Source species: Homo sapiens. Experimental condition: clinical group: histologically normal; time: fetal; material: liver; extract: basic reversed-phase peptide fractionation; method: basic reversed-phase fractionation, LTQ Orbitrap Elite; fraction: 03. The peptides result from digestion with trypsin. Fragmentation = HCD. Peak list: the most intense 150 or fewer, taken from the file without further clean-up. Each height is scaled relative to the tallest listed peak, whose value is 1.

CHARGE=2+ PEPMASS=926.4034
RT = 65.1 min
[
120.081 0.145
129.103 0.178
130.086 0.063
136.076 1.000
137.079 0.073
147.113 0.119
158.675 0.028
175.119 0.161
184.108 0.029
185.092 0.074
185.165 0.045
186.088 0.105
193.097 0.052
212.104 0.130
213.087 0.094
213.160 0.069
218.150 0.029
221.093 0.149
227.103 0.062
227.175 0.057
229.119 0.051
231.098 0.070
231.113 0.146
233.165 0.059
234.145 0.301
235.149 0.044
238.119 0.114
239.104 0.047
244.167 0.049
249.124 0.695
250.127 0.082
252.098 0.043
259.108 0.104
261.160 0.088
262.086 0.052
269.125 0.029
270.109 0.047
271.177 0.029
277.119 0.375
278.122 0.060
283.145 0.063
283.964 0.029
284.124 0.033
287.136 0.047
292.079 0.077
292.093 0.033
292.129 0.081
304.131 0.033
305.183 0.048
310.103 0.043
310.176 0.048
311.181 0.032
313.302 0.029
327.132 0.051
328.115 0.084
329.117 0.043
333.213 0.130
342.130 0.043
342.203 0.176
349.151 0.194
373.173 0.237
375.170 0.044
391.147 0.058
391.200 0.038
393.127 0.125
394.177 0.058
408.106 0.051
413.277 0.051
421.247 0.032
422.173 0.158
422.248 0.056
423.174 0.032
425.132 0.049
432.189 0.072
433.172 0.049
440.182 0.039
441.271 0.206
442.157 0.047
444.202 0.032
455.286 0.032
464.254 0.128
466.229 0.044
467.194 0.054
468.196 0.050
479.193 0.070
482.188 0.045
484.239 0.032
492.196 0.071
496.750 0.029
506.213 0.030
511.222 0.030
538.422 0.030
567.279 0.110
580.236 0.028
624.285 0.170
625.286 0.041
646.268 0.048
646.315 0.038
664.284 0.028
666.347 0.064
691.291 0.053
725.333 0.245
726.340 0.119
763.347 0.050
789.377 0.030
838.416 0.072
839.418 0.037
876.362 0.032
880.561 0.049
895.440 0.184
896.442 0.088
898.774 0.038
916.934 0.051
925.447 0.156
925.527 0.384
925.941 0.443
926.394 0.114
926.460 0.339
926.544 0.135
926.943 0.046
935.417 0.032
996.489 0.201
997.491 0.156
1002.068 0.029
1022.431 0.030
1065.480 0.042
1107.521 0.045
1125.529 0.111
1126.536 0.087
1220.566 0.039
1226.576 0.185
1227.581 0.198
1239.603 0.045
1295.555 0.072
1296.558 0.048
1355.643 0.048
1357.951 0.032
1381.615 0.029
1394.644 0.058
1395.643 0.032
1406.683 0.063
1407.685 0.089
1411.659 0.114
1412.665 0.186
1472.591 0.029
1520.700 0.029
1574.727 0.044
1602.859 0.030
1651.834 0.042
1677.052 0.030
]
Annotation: y1 +K = 147.113 | y2 +S = 234.145 | y3 +V = 333.213 | y4 +M = 464.254 | y5 +C(+57.02) = 624.285 | y6 +T = 725.333 | y7 +L = 838.416 | y8 +G = 895.440 | y9 +T = 996.489 | y10 +E = 1125.529 | y11 +T = 1226.576 | y13 +GQ = 1411.659 | y14 +Y = 1574.727 | b2 +EF = 277.119 | b3 +Y = 440.182 | y1-H2O = 129.103 | y1-NH3 = 130.086 | y10-H2O = 1107.521 | b2-H2O = 259.108 | b3-H2O = 422.173 | b4-H2O = 479.193 | a2 = 249.124 | int GQ = 186.088 | int YG-CO = 193.097 | int TE-H2O = 213.087 | int YG = 221.093 | int TE = 231.098 | int TC(+57.02) = 262.086 | int GQT-H2O = 269.125 | int GQT = 287.136 | int C(+57.02)M = 292.079 | int YGQ = 349.151 | int LTC(+57.02) = 375.170 | int C(+57.02)MV = 391.147 | int TC(+57.02)M = 393.127 | int GLTC(+57.02) = 432.189 | int TC(+57.02)MV = 492.196 | int LTC(+57.02)M = 506.213 | imm(F) = 120.081 | imm(Y) = 136.076 | imm(Y) 13C = 137.079 | y2 13C = 235.149 | a2 13C = 250.127 | b2 13C = 278.122 | b3-H2O 13C = 423.174 | y5 13C = 625.286 | y6 13C = 726.340 | y7 13C = 839.418 | y8 13C = 896.442 | y9 13C = 997.491 | y10 13C = 1126.536 | y11 13C = 1227.581 | y13 13C = 1412.665
Peptide matches:
1. EFYGQTETGLTC(+57.02)MVSK picked at isotope +1	90%
Formula: C79H123N19O28S2 | Theoretical neutral mass: 1849.8226 Da | Intensity explained: 53% | Bond coverage: 13 of 15 | Order not shown by the fragments: E1-F2, G4-Q5